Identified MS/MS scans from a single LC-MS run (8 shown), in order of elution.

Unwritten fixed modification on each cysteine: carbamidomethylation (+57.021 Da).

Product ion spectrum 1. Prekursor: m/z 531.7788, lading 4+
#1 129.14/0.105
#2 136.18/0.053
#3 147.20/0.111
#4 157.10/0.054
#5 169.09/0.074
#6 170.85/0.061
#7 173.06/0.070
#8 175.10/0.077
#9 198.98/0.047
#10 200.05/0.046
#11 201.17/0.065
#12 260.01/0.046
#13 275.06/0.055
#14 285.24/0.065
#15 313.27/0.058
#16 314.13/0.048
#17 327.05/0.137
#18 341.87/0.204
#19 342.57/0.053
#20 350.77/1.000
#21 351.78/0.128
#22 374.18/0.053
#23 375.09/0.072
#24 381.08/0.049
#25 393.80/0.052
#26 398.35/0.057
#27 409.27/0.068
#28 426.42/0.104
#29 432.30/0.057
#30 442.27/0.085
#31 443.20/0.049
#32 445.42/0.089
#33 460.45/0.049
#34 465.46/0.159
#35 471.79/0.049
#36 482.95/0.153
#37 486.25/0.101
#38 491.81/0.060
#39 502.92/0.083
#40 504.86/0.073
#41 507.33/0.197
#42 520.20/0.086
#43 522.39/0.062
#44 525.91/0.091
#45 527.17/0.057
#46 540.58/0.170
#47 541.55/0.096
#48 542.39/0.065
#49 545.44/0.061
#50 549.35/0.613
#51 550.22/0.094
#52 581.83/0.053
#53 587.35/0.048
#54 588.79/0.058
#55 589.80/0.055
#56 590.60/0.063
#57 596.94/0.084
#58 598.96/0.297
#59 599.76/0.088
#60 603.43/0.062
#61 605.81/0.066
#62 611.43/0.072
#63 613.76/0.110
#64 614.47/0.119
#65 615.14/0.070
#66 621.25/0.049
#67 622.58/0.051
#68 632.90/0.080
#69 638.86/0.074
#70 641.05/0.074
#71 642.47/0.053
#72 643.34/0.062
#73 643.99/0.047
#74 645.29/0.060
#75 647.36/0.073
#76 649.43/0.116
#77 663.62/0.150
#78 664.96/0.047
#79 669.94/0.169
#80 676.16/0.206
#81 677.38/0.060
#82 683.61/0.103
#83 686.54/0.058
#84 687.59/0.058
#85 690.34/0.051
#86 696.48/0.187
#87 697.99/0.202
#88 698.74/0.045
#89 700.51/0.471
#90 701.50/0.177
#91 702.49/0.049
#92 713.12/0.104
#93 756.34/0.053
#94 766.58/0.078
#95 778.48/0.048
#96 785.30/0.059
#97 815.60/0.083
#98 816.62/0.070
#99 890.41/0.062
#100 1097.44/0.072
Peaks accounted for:
mz,ion
129.14,y1-H2O
147.20,y1
169.09,a2
275.06,y2
350.77,y6++
374.18,y3
442.27,b8++
522.39,y9++
598.96,b11++
603.43,y5
614.47,y16+++
700.51,y6
701.50,y6 iso1
713.12,b13++
815.60,y7
Best candidate: VPSDRLNTPTDLDPNDVKK, probability 0.99
Observed mass: 2123.086 Da

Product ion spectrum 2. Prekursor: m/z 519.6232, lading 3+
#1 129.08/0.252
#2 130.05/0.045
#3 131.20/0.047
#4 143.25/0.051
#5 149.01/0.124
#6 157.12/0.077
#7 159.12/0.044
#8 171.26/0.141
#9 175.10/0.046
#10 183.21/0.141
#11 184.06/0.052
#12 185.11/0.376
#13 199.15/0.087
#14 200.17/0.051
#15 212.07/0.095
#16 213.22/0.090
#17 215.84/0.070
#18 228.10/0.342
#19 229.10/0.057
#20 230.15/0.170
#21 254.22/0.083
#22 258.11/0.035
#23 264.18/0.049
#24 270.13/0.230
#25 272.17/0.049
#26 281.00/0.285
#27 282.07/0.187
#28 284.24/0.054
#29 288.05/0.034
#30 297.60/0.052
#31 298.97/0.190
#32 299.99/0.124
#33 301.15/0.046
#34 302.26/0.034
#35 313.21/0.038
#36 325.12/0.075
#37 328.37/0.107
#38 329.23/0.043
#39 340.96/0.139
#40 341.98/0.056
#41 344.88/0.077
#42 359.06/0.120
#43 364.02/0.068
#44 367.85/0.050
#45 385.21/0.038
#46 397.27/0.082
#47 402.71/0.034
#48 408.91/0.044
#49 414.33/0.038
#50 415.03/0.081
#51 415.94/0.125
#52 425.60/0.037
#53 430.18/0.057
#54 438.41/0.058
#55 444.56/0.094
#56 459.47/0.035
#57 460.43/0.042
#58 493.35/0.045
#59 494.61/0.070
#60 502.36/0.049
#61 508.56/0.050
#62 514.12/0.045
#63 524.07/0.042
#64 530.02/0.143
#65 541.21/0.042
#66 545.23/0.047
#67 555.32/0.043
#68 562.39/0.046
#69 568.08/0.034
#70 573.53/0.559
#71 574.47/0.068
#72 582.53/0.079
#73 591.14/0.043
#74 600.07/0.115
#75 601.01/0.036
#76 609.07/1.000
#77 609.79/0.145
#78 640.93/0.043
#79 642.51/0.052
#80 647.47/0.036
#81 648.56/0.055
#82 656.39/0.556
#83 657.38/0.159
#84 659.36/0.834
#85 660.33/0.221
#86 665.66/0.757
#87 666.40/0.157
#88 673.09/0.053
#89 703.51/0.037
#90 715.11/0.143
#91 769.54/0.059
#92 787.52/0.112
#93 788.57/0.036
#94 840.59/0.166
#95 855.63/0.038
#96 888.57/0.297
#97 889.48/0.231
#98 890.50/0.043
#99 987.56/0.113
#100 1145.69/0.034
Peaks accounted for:
mz,ion
129.08,b2
157.12,y1-H2O
159.12,immonium W
171.26,b4++
175.10,y1
228.10,b3
530.02,y9++
545.23,y4-NH3
562.39,y4
573.53,y10++
600.07,y11-H2O++
609.07,y11++
656.39,y12-H2O++
659.36,y5
660.33,y5 iso1
665.66,y12++
715.11,y13++
787.52,y6
788.57,y6 iso1
888.57,y7
987.56,y8
1145.69,y10
Best candidate: GAVIASAVTKPSNWR, probability 0.99
From protein: Carbamoyl phosphate synthase small chain (carA, A0AAX3WGI1)
Residues: 111-125
Observed mass: 1555.848 Da

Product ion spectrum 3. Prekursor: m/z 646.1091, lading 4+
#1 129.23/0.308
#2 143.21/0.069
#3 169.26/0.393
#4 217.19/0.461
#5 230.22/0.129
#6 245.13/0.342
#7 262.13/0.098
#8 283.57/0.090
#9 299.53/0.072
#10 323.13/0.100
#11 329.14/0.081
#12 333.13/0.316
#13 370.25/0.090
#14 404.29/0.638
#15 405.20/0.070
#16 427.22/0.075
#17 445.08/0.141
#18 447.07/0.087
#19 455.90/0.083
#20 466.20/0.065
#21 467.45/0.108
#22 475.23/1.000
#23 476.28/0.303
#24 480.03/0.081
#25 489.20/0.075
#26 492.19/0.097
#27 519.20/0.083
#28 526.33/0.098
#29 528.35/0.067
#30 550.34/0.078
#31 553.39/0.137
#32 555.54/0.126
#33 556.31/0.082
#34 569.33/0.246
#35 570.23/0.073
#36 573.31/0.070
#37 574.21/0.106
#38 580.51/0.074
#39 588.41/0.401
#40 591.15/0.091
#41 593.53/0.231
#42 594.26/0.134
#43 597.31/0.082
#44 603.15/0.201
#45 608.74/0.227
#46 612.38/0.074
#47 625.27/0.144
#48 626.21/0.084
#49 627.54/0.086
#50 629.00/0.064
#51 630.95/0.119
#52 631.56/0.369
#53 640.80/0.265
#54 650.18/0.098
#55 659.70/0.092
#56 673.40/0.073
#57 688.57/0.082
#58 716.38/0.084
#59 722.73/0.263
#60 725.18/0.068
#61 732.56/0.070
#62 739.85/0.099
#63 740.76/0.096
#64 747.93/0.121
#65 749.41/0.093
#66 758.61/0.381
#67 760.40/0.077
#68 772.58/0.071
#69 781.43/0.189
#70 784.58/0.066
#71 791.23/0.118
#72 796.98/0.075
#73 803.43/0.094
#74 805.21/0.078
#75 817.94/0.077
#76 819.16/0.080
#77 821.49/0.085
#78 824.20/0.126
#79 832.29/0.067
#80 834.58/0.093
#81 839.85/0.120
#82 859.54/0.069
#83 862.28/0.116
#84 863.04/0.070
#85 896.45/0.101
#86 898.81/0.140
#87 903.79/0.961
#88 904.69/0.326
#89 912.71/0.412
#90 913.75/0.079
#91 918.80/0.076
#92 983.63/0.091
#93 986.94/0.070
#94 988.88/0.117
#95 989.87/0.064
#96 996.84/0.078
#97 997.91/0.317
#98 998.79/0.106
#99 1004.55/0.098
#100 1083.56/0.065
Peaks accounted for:
mz,ion
217.19,a2
245.13,b2
262.13,y2
333.13,y3
404.29,y4
405.20,y4 iso1
427.22,b4-H2O
475.23,y5
476.28,y5 iso1
573.31,b5
588.41,y6
591.15,b11++
747.93,b15++
758.61,y8
803.43,b26+++
859.54,y9
862.28,b18++
903.79,b19-H2O++
912.71,b19++
997.91,b21++
1083.56,b10
Best candidate: LMVTKPIDGKPATAANGGTIGIAAASR, probability 0.99
Observed mass: 2580.407 Da

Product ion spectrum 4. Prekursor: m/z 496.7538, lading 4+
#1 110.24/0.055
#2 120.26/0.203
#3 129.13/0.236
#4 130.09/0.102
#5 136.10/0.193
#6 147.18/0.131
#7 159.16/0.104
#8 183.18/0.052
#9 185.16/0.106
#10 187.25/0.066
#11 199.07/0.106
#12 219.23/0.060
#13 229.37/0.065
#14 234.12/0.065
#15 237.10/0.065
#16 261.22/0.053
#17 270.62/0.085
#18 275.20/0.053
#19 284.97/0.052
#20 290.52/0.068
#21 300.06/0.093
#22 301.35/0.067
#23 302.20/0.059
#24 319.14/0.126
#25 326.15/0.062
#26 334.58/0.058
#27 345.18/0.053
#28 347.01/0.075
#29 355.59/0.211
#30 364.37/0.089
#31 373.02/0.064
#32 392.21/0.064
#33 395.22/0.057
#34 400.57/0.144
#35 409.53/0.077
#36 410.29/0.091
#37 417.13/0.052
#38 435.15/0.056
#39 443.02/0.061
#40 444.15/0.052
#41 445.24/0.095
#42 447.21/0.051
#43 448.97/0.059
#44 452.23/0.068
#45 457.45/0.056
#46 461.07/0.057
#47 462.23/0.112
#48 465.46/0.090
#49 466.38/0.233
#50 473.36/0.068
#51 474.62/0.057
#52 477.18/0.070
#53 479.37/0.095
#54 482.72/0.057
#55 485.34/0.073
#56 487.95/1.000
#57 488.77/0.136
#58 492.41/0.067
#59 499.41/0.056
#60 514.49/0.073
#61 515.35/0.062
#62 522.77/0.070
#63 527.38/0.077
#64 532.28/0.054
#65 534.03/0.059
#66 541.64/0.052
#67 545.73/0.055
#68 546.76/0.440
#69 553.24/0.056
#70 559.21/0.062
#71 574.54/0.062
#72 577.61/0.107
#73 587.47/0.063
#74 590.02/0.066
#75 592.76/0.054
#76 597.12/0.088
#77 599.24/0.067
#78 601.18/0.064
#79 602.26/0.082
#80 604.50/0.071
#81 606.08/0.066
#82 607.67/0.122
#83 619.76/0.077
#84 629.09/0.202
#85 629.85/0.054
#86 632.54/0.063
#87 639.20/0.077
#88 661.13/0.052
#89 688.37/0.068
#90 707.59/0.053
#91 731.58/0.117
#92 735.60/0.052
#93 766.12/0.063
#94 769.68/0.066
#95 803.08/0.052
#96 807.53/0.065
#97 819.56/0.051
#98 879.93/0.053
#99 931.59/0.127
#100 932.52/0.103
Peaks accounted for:
mz,ion
120.26,immonium F
129.13,y1-H2O
147.18,y1
234.12,y2
445.24,y4-NH3
462.23,y4
546.76,b13+++
629.09,b10++
931.59,b7
Best candidate: HFREFTLPLDEHDLSK, probability 0.99
Observed mass: 1982.986 Da

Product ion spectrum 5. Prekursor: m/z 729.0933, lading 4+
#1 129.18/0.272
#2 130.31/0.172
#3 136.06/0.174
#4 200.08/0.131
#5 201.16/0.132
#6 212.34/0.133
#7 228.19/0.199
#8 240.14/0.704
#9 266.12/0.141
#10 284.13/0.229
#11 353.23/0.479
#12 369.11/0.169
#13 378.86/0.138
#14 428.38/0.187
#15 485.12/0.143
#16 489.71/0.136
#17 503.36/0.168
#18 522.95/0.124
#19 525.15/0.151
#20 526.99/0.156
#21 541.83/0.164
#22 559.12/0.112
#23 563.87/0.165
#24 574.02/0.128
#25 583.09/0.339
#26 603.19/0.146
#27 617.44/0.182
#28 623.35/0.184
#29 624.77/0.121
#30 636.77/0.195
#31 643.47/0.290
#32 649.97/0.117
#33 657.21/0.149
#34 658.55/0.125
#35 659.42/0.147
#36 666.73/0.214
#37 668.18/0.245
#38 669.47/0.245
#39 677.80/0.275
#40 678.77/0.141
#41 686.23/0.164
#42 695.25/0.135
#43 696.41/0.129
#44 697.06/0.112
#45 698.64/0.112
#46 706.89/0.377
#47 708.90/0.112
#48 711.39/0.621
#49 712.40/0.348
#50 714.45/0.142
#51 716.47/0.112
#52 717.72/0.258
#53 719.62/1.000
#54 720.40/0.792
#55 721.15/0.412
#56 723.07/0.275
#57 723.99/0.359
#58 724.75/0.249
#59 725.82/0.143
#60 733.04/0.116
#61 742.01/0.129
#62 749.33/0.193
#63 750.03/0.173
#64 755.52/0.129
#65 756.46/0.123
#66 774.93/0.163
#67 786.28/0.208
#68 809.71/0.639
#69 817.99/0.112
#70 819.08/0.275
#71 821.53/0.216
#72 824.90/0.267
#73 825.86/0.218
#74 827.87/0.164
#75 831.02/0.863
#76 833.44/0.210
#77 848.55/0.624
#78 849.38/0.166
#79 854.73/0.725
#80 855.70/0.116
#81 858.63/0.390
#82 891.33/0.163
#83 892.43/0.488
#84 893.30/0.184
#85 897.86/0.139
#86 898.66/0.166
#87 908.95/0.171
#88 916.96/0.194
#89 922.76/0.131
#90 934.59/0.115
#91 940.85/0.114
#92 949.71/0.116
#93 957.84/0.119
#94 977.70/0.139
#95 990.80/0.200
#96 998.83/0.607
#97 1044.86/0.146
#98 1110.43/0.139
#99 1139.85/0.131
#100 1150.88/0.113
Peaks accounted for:
mz,ion
129.18,y1-H2O
136.06,immonium Y
240.14,b2
284.13,y2
353.23,b3
668.18,b6
677.80,b12++
716.47,y12++
742.01,b13++
831.02,y21+++
854.73,y22+++
892.43,y23+++
916.96,y16++
998.83,y17++
Best candidate: (pyro)-QQLADELHYTGDKNDSASM(ox)NIWLHK, probability 0.99
Observed mass: 2912.344 Da

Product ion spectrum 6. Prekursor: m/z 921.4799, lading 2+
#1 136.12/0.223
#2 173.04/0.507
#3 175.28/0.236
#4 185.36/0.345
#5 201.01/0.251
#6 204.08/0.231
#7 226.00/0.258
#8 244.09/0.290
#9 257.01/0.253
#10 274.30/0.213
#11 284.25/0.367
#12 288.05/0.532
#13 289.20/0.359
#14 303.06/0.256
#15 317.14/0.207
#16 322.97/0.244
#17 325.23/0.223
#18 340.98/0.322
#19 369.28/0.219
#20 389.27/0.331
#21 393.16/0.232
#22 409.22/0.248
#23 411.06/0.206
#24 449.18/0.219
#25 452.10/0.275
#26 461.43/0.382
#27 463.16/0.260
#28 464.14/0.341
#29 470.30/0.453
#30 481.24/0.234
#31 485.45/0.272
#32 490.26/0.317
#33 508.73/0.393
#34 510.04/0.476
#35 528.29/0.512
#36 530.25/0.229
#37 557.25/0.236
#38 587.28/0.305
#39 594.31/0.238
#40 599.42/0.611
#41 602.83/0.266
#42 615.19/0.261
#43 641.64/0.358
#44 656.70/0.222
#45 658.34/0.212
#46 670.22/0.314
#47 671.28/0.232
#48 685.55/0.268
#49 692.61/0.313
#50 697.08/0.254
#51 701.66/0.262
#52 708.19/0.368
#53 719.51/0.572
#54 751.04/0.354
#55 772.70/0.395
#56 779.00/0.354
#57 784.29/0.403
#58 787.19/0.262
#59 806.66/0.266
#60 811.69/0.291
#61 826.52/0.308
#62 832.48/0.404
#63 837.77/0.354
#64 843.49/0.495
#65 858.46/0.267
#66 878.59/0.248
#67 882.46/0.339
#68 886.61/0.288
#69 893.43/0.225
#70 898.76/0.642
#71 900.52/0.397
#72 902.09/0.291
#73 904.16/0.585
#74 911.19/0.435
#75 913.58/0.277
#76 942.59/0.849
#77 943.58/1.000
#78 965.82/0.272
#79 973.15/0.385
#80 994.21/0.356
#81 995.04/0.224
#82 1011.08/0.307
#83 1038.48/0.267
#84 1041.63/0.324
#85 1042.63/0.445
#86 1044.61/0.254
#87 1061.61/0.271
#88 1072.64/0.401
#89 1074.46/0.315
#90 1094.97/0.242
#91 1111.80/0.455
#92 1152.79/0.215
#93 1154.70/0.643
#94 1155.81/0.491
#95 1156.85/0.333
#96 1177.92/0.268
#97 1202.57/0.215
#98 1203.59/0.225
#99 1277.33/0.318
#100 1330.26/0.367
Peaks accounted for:
mz,ion
175.28,y1
201.01,b2
274.30,y2
470.30,y4 or b5-H2O
599.42,y5
843.49,y7
900.52,b9
942.59,y8
1041.63,y9
1154.70,y10
1155.81,y10 iso1
Best candidate: AETGETVLVVEDEPVVR, probability 0.99
From protein: histidine kinase (TK0001_5479, A0A2N9AXI7)
Residues: 943-959
Observed mass: 1840.945 Da

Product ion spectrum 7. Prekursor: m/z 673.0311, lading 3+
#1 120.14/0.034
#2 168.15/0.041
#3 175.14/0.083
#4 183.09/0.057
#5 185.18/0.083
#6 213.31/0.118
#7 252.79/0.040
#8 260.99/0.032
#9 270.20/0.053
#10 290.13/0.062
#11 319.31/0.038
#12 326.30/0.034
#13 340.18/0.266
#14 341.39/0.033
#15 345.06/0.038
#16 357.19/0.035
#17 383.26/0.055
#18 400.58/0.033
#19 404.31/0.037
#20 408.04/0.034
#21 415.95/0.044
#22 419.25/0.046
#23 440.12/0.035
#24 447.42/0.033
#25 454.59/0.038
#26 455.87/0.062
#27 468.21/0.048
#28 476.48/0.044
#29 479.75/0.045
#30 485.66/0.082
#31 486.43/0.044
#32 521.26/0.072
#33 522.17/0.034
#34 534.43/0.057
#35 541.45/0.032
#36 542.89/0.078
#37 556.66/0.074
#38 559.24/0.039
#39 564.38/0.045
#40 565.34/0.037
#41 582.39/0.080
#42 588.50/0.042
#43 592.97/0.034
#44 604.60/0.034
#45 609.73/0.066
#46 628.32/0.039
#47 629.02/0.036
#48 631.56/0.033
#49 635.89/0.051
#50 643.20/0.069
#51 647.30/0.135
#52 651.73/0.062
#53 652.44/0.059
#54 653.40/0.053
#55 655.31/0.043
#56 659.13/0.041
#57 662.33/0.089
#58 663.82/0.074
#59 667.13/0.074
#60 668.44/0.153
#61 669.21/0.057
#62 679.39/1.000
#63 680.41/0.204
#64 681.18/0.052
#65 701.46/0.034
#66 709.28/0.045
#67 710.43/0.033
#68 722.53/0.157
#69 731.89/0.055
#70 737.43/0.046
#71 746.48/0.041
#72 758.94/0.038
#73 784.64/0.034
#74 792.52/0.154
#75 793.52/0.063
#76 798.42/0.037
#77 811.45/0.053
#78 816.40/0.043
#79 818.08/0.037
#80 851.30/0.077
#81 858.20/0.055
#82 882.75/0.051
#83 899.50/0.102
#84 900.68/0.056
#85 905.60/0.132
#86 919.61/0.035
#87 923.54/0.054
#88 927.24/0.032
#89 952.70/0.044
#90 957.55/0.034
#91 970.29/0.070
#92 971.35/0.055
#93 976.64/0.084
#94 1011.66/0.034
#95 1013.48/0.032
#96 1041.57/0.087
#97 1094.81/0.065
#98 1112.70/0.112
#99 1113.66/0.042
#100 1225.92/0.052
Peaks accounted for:
mz,ion
120.14,immonium F
175.14,y1
185.18,a2
213.31,b2
290.13,y2
326.30,b3
340.18,y5++
383.26,b4
419.25,y3
485.66,b11++
582.39,y4
662.33,y5-NH3 or y12++
679.39,y5
680.41,y5 iso1
792.52,y6
793.52,y6 iso1
899.50,b10
900.68,b10 iso1
905.60,y7
976.64,y8
1041.57,b12
1112.70,b13
1113.66,b13 iso1
Best candidate: LVLGPGTGFGAAALIPYEDR, probability 0.99
Observed mass: 2016.071 Da

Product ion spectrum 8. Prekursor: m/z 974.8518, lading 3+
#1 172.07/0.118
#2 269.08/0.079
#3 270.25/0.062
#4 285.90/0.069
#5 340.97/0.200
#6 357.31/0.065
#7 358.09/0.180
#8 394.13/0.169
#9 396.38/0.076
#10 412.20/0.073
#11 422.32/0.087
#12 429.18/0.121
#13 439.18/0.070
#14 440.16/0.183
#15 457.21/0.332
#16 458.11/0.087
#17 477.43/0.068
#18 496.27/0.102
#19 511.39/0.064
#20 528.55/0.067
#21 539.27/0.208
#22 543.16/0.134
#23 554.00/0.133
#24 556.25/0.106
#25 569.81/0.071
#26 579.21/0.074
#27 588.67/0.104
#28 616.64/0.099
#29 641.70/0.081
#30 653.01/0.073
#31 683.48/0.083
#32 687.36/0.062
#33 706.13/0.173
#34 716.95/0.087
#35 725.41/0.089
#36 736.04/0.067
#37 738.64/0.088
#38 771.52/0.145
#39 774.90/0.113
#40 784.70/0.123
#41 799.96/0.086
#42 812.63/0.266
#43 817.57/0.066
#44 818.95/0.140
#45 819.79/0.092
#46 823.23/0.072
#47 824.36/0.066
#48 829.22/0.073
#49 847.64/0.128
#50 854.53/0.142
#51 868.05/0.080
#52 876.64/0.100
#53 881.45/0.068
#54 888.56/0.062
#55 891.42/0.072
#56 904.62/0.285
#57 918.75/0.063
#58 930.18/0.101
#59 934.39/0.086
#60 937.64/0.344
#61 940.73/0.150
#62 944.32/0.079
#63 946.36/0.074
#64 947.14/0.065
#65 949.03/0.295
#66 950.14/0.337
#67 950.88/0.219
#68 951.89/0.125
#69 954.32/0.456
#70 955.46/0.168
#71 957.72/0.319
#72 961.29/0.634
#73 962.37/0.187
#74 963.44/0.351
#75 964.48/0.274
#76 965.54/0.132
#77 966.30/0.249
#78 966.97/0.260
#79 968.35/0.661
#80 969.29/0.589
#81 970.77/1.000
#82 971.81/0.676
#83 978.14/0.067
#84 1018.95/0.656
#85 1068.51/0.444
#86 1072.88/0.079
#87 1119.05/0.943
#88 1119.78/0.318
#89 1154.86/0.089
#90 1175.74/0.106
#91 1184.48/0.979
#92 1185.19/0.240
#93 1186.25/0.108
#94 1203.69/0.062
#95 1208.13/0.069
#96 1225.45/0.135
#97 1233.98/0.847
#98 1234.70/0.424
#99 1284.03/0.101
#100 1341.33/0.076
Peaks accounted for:
mz,ion
172.07,b2
285.90,y5++
358.09,b4
429.18,a5
439.18,b5-H2O
440.16,b5-NH3
457.21,b5
458.11,b5 iso1
539.27,b6-NH3
556.25,b6
683.48,y6
687.36,b7
706.13,y12++
812.63,b16-H2O++
818.95,y14++
904.62,y16++
954.32,y8
955.46,y8 iso1
961.29,y17++
1018.95,y18++
1068.51,y19++
1119.05,y20++
1184.48,y21++
1203.69,b23-H2O++
1233.98,y22++
Best candidate: GNADVVMTVDIGNLIELVDRDLAQPVR, probability 0.98
From protein: Iron ABC transporter substrate-binding protein (BK022_05470, A0A1S1PBS0)
Residues: 74-100
Observed mass: 2921.534 Da

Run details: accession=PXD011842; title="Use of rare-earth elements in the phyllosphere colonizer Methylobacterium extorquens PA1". Species of origin: Methylorubrum extorquens PA1. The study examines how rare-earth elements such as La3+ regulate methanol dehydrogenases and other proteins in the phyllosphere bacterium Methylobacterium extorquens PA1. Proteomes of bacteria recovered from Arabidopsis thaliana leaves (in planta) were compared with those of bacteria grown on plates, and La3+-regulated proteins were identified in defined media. Sample details: strain: PA1; material: bacterial cells; setting: in planta (Arabidopsis thaliana phyllosphere). The protein sample was treated with trypsin for digestion. The measurements used Orbitrap Fusion as the mass spectrometer and HCD for fragmentation. Fragment masses are of low resolution, good to about 0.5 m/z.